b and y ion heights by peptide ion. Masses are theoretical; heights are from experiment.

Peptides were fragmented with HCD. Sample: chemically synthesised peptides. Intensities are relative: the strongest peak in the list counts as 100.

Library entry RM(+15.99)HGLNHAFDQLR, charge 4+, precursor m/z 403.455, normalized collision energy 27
[175.119 14.0] [y1]
[221.105 18.0] [b3++]
[249.616 6.0] [b4++]
[288.142 43.0] [b7+++]
[288.203 12.0] [y2]
[304.144 3.0] [b2]
[306.158 3.0] [b5++]
[311.821 18.0] [b8+++]
[339.682 9.0] [y5++]
[360.843 3.0] [b9+++]
[363.179 25.0] [b6++]
[375.201 4.0] [y6++]
[399.186 19.0] [b10+++]
[416.262 41.0] [y3]
[431.709 65.0] [b7++]
[436.558 4.0] [y11+++]
[441.203 4.0] [b3]
[441.872 2.0] [b11+++]
[443.730 8.0] [y7++]
[467.227 22.0] [b8++]
[498.224 3.0] [b4]
[500.752 9.0] [y8++]
[531.289 84.0] [y4]
[557.294 5.0] [y9++]
[585.804 26.0] [y10++]
[598.275 5.0] [b10++]
[611.308 6.0] [b5]
[654.334 2.0] [y11++]
[678.357 100.0] [y5]
[725.351 23.0] [b6]
[749.394 26.0] [y6]
[886.453 3.0] [y7]

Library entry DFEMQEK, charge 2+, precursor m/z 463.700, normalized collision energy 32
[147.113 12.0] [y1]
[263.103 27.0] [b2]
[276.155 28.0] [y2]
[392.145 8.0] [b3]
[404.214 16.0] [y3]
[406.186 2.0] [y6++]
[535.254 63.0] [y4]
[664.297 100.0] [y5]
[811.365 3.0] [y6]

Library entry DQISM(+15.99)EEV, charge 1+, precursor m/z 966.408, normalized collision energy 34
[118.086 7.0] [y1]
[244.093 100.0] [b2]
[357.177 21.0] [b3]
[376.171 6.0] [y3]
[444.209 11.0] [b4]
[523.207 6.0] [y4]
[591.244 4.0] [b5]
[610.239 4.0] [y5]
[720.287 3.0] [b6]
[849.329 1.0] [b7]

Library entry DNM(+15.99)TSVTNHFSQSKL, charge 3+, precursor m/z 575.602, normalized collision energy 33
[132.102 44.0] [y1]
[230.077 100.0] [b2]
[260.197 49.0] [y2]
[347.229 33.0] [y3]
[377.113 38.0] [b3]
[423.727 23.0] [y7++]
[475.287 7.0] [y4]
[480.749 12.0] [y8++]
[531.272 58.0] [y9++]
[562.320 46.0] [y5]
[580.807 37.0] [y10++]
[624.323 75.0] [y11++]
[674.846 52.0] [y12++]
[709.388 36.0] [y6]
[748.364 15.0] [y13++]
[846.447 17.0] [y7]
[960.490 11.0] [y8]
[1061.537 18.0] [y9]
[1160.606 3.0] [y10]
[1247.638 5.0] [y11]

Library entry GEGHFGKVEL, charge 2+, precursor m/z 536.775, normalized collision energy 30
[132.102 27.0] [y1]
[187.071 19.1] [b2]
[244.093 4.5] [b3]
[261.145 12.4] [y2]
[357.172 13.5] [b7++]
[360.213 6.7] [y3]
[381.152 42.7] [b4]
[406.706 29.2] [b8++]
[415.232 50.6] [y7++]
[443.743 65.2] [y8++]
[471.227 100.0] [b9++]
[488.308 4.5] [y4]
[508.264 7.9] [y9++]
[545.329 40.5] [y5]
[585.242 19.1] [b6]
[692.398 51.7] [y6]
[713.337 51.7] [b7]
[812.405 64.1] [b8]
[829.457 10.1] [y7]
[886.478 15.7] [y8]
[941.448 23.6] [b9]

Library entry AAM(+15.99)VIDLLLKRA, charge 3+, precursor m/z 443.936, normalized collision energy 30
[143.081 53.0] [b2]
[244.171 8.0] [y4++]
[246.156 15.0] [y2]
[290.117 32.0] [b3]
[300.713 12.0] [y5++]
[357.255 52.0] [y6++]
[374.251 46.0] [y3]
[389.185 6.0] [b4]
[414.769 40.0] [y7++]
[471.311 89.0] [y8++]
[487.335 100.0] [y4]
[502.269 3.0] [b5]
[520.845 95.0] [y9++]
[594.363 50.0] [y10++]
[600.419 55.0] [y5]
[617.296 5.0] [b6]
[629.881 12.0] [y11++]
[713.503 38.0] [y6]
[730.380 1.0] [b7]
[828.530 94.0] [y7]
[941.614 54.0] [y8]
[1040.683 8.0] [y9]

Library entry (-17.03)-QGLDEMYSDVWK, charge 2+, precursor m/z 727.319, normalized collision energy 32
[147.113 30.0] [y1]
[282.145 26.0] [b3]
[333.192 81.0] [y2]
[397.172 94.0] [b4]
[432.261 19.0] [y3]
[526.214 92.0] [b5]
[547.287 20.0] [y4]
[634.320 77.0] [y5]
[657.255 16.0] [b6]
[797.383 100.0] [y6]
[928.423 60.0] [y7]
[1057.466 17.0] [y8]
[1172.493 8.0] [y9]

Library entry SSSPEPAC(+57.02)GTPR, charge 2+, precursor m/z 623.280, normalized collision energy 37
[175.071 2.0] [b2]
[175.119 2.0] [y1]
[272.172 7.0] [y2]
[373.219 1.0] [y3]
[379.684 31.0] [y7++]
[430.241 9.0] [y4]
[492.732 3.0] [y9++]
[590.271 14.0] [y5]
[661.309 13.0] [y6]
[758.361 100.0] [y7]
[887.404 10.0] [y8]
[984.457 25.0] [y9]
[1071.489 3.0] [y10]

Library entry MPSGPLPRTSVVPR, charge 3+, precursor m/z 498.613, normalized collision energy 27
[229.101 4.0] [b2]
[316.133 2.0] [b3]
[456.275 5.0] [y8++]
[561.343 12.0] [y10++]
[589.854 23.0] [y11++]
[633.370 72.0] [y12++]
[681.896 100.0] [y13++]

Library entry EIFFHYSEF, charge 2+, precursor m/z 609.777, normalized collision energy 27
[166.086 100.0] [y1]
[243.134 23.0] [b2]
[295.129 3.0] [y2]
[341.645 2.0] [y5++]
[382.161 1.0] [y3]
[390.202 3.0] [b3]
[488.714 4.0] [y7++]
[545.224 3.0] [y4]
[674.330 7.0] [b5]
[682.283 27.0] [y5]
[829.352 18.0] [y6]
[837.393 6.0] [b6]
[924.425 10.0] [b7]
[976.420 63.0] [y7]
[1053.468 17.0] [b8]
[1089.504 2.0] [y8]

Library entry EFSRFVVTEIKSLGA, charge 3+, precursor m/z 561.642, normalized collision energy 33
[147.076 37.1] [y2]
[383.698 14.6] [b6++]
[409.735 14.6] [y8++]
[475.287 59.6] [y5]
[520.251 13.5] [b4]
[588.372 100.0] [y6]
[667.320 34.8] [b5]
[703.904 33.7] [y13++]
[717.414 49.4] [y7]
[766.388 91.0] [b6]
[818.462 79.8] [y8]
[865.457 59.6] [b7]
[917.530 15.7] [y9]
[1095.547 13.5] [b9]

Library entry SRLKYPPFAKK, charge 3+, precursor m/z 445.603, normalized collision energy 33
[147.113 22.0] [y1]
[243.163 1.0] [b4++]
[244.140 17.0] [b2]
[275.208 17.0] [y2]
[295.687 11.0] [y5++]
[324.695 35.0] [b5++]
[344.213 37.0] [y6++]
[346.245 18.0] [y3]
[357.224 8.0] [b3]
[373.221 26.0] [b6++]
[421.748 2.0] [b7++]
[485.319 71.0] [b4]
[493.313 20.0] [y4]
[495.282 3.0] [b8++]
[530.801 3.0] [b9++]
[590.366 100.0] [y5]
[594.848 1.0] [b10++]
[648.383 42.0] [b5]
[687.419 47.0] [y6]
[745.436 4.0] [b6]
[850.482 1.0] [y7]
[989.557 2.0] [b8]
[1060.594 2.0] [b9]

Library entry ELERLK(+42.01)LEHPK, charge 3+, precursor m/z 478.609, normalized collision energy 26
[147.113 4.0] [y1]
[191.116 2.0] [y3++]
[243.134 4.0] [b2]
[244.166 40.0] [y2]
[255.637 8.0] [y4++]
[312.179 8.0] [y5++]
[381.224 13.0] [y3]
[397.232 18.0] [y6++]
[453.774 7.0] [y7++]
[510.267 55.0] [y4]
[531.825 51.0] [y8++]
[595.830 4.0] [b9++]
[596.346 94.0] [y9++]
[623.351 100.0] [y5]
[644.356 8.0] [b10++]
[652.888 15.0] [y10++]
[793.457 38.0] [y6]
[811.467 2.0] [b6]
[906.541 10.0] [y7]
[1053.594 2.0] [b8]